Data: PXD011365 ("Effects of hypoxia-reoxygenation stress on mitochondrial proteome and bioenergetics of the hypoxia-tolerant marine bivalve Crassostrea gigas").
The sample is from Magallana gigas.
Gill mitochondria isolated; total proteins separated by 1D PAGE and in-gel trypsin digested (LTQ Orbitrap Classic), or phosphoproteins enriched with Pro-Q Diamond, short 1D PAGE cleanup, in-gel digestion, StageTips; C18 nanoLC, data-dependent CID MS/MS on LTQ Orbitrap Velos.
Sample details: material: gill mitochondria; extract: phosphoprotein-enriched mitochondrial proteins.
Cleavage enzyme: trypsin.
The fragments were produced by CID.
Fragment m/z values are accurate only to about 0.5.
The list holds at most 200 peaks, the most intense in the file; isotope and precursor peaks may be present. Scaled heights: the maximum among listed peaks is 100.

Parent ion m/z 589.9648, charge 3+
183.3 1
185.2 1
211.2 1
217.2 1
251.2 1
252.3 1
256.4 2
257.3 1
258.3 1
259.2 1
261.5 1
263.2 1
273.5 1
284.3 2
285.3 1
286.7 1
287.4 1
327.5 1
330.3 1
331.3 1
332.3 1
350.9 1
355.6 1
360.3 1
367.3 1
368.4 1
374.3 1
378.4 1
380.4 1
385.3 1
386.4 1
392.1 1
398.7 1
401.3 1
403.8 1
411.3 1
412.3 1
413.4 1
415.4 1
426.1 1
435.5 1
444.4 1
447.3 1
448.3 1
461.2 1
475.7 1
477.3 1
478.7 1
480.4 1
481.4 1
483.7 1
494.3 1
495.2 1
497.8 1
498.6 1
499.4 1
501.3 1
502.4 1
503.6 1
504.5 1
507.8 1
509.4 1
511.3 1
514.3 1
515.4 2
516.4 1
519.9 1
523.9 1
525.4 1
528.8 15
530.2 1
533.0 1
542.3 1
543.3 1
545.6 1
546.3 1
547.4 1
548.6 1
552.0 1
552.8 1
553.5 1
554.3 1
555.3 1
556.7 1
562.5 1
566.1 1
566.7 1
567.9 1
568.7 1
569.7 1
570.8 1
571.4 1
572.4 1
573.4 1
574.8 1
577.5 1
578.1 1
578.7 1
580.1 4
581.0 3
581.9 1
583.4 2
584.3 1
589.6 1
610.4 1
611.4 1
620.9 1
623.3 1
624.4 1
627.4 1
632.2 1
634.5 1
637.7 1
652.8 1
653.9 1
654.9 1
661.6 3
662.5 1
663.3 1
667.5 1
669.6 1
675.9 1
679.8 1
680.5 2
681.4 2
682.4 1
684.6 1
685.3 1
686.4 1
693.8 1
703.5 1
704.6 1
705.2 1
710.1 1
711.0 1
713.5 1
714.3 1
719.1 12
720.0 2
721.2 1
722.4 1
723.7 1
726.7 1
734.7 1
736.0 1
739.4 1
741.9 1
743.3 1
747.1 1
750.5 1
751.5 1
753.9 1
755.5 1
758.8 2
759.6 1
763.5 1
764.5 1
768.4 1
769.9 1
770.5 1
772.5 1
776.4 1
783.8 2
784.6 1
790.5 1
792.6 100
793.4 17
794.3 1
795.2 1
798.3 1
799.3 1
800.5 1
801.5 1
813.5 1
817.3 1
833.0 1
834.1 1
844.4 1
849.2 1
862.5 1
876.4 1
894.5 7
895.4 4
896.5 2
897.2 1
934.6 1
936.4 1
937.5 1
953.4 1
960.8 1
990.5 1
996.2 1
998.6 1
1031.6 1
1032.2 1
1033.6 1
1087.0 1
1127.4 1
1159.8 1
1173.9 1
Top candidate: ALFDYEPTKDSGLPSK (90%)
Modified residues: none
Backbone bonds with an ion: 4 of 15
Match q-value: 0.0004
Precursor neutral mass: 1766.873 Da
Residues the ladder does not order: A1-L2, E6-K16
Annotated peaks:
m/z 580.1: y11^2+
m/z 661.6: y12^2+
m/z 719.1: y13^2+
m/z 792.6: y14^2+
m/z 528.8: y14^3+
m/z 758.8: b14-H2O^2+